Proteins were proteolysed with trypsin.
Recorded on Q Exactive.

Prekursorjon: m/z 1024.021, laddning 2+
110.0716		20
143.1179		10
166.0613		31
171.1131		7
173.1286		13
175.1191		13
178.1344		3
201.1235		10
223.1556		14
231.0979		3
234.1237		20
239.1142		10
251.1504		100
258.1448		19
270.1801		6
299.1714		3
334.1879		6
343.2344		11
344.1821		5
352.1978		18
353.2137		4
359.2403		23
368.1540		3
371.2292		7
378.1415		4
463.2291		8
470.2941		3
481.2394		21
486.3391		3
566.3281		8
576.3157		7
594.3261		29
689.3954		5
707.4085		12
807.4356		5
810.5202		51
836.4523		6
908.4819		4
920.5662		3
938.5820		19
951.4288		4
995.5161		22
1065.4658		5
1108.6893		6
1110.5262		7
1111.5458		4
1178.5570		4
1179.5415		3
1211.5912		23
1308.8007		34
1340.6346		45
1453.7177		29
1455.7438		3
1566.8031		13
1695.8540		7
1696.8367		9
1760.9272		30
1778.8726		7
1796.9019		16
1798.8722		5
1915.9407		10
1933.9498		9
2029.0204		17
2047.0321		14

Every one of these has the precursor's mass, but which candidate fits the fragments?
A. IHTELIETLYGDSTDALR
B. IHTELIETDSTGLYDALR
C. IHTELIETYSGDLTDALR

It's B: IHTELIETDSTGLYDALR. A count of matched b and y ions gives 16 for A, 18 for B and 16 for C.

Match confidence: 0.99
Explained peaks:
175.1191 → y1
359.2403 → y3
807.4356 → y7
908.4819 → y8
995.5161 → y9
1211.5912 → y11
1340.6346 → y12
1453.7177 → y13
1566.8031 → y14
1695.8540 → y15
1796.9019 → y16
1933.9498 → y17
251.1504 → b2
352.1978 → b3
481.2394 → b4
594.3261 → b5
707.4085 → b6
836.4523 → b7
1778.8726 → y16-H2O
1915.9407 → y17-H2O
334.1879 → b3-H2O
463.2291 → b4-H2O
576.3157 → b5-H2O
689.3954 → b6-H2O
223.1556 → a2
566.3281 → a5
2047.0321 → p
143.1179 → internal GL-CO
171.1131 → internal GL
231.0979 → internal TE
239.1142 → internal HT
344.1821 → internal TEL
368.1540 → internal HTE
110.0716 → immonium H